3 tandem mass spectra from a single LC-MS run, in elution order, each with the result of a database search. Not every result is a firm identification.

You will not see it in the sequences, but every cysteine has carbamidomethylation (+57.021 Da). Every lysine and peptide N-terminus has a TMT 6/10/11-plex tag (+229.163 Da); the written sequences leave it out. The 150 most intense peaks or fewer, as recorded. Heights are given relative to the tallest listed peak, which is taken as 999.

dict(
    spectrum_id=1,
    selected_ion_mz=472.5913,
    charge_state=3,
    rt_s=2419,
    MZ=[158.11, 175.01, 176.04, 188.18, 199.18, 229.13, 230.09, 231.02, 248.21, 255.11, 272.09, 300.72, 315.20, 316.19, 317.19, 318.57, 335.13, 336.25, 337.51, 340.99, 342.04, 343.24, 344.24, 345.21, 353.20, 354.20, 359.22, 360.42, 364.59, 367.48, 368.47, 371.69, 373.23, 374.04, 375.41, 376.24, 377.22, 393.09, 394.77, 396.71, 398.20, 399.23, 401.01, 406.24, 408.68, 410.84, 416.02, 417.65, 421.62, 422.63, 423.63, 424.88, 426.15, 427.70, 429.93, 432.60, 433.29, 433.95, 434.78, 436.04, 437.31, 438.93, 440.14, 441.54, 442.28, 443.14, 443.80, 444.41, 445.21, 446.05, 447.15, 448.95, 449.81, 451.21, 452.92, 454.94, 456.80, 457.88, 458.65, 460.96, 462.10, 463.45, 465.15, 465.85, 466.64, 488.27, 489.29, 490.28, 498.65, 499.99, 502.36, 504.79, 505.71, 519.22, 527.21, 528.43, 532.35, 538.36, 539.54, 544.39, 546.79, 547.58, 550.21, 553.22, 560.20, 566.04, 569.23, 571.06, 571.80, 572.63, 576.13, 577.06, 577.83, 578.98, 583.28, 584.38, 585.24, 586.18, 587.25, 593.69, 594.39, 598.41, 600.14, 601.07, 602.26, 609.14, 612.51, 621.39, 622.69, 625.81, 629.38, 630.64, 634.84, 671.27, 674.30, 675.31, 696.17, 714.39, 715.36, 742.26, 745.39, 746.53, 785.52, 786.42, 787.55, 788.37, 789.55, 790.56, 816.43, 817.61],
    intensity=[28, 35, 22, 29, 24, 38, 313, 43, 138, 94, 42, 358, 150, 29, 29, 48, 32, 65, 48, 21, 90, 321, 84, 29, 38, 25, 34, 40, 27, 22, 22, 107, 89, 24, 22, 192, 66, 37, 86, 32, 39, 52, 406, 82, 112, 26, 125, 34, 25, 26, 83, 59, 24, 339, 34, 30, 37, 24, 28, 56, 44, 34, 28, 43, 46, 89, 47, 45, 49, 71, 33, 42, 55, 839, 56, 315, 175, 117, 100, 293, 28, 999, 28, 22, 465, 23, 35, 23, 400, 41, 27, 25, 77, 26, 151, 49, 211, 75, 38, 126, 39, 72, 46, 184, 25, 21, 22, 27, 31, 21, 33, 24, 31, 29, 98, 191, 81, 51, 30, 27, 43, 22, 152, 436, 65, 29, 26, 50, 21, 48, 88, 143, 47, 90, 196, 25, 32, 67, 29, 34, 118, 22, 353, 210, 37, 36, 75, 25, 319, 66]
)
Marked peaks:
  406.24 y4+
  600.14 y6+
  300.72 y6++
  671.27 y7+
  742.26 y8+
  371.69 y8++
  317.19 b1+
  527.21 b3+
  674.30 b4+
  745.39 b5+
  816.43 b6+
  408.68 b6++
  466.64 parent-H2O+++
  675.31 b4+ M+1
  746.53 b5+ M+1
  817.61 b6+ M+1
Assignment: SPLFAAHGGSSR
Certainty: fairly high, 90%
Modifications: only the fixed ones
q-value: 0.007
Protein: Glutamine-dependent NAD(+) synthetase (NADSYN1, Q6IA69)
Precursor neutral mass: 1414.752 Da
Order not fixed by the main ion series: P2-L3, H7-G8, G9-R12

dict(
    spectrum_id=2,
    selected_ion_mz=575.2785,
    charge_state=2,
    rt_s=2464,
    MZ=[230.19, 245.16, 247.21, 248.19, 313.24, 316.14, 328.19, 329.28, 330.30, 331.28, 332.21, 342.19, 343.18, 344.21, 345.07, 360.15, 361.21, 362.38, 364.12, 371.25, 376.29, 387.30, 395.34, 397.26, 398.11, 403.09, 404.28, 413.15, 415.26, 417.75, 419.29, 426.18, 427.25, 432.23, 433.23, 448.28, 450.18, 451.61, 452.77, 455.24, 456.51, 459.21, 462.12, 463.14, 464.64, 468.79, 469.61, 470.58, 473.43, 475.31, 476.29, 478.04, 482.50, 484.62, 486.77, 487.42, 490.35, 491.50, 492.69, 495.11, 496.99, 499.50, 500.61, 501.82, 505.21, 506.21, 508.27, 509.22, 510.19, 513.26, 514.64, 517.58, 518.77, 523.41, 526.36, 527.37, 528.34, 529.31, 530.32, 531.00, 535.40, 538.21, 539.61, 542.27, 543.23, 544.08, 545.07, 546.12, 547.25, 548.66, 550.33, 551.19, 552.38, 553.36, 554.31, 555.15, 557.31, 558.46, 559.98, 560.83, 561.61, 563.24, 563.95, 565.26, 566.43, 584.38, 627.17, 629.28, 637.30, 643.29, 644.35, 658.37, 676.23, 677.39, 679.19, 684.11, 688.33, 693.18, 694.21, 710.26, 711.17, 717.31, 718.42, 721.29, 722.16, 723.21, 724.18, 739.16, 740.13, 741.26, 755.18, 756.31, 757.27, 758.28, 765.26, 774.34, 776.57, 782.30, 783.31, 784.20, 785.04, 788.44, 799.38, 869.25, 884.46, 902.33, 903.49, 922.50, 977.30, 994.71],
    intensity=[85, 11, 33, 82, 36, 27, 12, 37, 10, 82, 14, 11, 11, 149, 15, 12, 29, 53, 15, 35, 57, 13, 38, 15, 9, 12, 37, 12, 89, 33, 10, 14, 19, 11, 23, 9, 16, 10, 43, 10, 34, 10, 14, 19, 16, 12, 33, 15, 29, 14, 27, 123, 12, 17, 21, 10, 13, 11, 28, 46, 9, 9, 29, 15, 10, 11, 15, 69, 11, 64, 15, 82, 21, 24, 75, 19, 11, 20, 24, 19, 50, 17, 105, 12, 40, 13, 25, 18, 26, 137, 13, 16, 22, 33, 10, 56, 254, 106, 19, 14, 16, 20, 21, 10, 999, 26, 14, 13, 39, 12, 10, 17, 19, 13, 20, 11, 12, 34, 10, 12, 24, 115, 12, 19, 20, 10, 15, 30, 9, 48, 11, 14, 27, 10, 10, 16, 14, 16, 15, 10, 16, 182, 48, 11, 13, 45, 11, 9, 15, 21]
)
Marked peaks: none made
Assignment: unidentified
Precursor neutral mass: 1148.542 Da

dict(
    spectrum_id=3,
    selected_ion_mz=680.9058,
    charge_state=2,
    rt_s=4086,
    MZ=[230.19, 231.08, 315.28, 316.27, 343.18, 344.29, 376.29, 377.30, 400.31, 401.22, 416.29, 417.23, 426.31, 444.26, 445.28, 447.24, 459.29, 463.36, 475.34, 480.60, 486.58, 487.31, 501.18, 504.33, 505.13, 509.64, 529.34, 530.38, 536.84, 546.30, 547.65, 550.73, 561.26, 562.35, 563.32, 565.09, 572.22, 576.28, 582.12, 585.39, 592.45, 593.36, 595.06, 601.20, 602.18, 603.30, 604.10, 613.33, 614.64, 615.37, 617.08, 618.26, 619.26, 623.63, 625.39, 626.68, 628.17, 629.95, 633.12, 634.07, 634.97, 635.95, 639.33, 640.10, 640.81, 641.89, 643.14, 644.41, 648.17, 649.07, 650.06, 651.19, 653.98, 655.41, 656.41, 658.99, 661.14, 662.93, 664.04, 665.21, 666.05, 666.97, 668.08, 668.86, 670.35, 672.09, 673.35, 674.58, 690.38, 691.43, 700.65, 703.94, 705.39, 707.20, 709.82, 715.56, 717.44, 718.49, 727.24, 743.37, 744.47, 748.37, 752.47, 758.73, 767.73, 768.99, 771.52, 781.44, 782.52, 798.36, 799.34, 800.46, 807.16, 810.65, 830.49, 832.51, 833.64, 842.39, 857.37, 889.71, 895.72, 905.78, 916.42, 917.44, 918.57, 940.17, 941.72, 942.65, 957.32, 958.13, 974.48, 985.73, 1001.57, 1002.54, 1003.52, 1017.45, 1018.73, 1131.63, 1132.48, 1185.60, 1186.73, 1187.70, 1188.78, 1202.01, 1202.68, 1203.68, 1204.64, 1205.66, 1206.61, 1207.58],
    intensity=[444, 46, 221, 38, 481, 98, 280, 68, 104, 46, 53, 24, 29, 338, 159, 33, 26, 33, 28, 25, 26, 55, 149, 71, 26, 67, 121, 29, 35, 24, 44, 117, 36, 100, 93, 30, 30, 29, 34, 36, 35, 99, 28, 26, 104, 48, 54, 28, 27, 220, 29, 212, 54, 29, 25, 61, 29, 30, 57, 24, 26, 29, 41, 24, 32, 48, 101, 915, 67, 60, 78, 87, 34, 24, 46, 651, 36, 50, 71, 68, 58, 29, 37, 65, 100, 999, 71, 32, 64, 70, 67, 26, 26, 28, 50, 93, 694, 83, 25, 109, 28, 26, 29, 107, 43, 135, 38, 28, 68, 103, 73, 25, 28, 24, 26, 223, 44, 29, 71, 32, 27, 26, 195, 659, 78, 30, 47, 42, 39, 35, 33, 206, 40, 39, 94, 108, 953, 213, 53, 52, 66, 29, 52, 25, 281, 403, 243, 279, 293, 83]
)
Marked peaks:
  376.29 y1+
  504.33 y2+
  618.26 y3+
  717.44 y4+
  832.51 y5+
  1018.73 y6+
  343.18 b1+
  529.34 b2+
  644.41 b3+
  743.37 b4+
  985.73 b6+
  315.28 a1+
  672.09 parent-H2O++
  377.30 y1+ M+1
  505.13 y2+ M+1
  530.38 b2+ M+1
  619.26 y3+ M+1
  718.49 y4+ M+1
  744.47 b4+ M+1
  833.64 y5+ M+1
Assignment: IWDVNQK
Certainty: medium, 70%
Precursor neutral mass: 1359.797 Da

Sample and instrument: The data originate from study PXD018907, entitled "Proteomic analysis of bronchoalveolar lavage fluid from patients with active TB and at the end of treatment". The sample was sourced from Homo sapiens. Sample details: material: bronchoalveolar lavage fluid supernatant; mixed groups: active TB pretreatment and end of treatment in one TMT set; extract: albumin and IgG depleted, C18 StageTip fractionated peptides; fraction: fraction 6. The digest was prepared with trypsin. Instrument and fragmentation method: Orbitrap Fusion Lumos, CID. Fragment m/z values are accurate only to about 0.5.